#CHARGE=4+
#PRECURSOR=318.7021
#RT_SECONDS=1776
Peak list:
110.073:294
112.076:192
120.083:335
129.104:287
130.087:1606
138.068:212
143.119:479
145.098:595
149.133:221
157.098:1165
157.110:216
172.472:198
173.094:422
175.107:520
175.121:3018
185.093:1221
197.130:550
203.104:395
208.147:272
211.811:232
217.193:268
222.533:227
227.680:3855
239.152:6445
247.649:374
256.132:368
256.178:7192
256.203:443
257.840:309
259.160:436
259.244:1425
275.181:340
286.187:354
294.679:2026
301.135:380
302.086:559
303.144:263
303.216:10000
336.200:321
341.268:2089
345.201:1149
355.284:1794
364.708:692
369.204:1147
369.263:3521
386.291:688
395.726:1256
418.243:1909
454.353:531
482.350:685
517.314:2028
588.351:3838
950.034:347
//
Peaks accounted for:
int. TA-CO 145.098
y1-H2O 157.110
int. TA 173.094
int. TT-CO 175.107
y1 175.121
int. TT-H2O 185.093
int. TT 203.104
b2-NH3 239.152
b2 256.178
y4^2 259.160
y2-NH3 286.187
y5^2 294.679
y2 303.216
y6-H2O^2 336.200
a3 341.268
y6^2 345.201
b3 369.263
y7^2 395.726
y3 418.243
a4 454.353
b4 482.350
y4 517.314
y5 588.351
First choice: VRIITTAVDKR - 0.99
Modified residues: none
Formula: C55H102N18O16
Monoisotopic mass: 1270.7721 Da
Precursor error: +5.6 ppm
Intensity explained: 72%
Cleavages seen: 9 of 10
From protein: Uridine-cytidine kinase-like 1 (UCKL1, Q9NWZ5)
Residues: 501-511
Order not shown by the fragments: V1-R2

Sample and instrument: This sample is of Homo sapiens origin. The digestion used trypsin. Fragmentation technique: HCD.